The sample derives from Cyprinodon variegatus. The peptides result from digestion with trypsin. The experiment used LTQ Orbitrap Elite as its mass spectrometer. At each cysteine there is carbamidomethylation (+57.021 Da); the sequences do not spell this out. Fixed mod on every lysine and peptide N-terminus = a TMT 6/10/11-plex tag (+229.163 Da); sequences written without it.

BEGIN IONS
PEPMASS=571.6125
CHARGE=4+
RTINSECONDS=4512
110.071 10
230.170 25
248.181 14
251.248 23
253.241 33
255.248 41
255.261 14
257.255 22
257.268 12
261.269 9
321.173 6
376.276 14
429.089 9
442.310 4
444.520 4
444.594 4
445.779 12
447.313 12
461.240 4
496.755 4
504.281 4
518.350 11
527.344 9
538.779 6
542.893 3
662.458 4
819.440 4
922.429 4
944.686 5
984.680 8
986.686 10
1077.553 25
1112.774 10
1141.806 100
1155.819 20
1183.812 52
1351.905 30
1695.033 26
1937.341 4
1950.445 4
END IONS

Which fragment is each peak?
- y(1) +K, 376.276
- y(2) +A, 447.313
- y(3) +A, 518.350
- y(6) +DDA, 819.440
- b(2) +KK, 944.686
- b(4) +PA, 1112.774
- b(5) +A, 1183.812
- b(7) +PA, 1351.905
- b(9)³⁺ +LD, 527.344
- b(10) +D, 1695.033
- a(5), 1155.819
- tag ion, 230.170

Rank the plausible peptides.
1. KKPAAPALDDAAAK	firm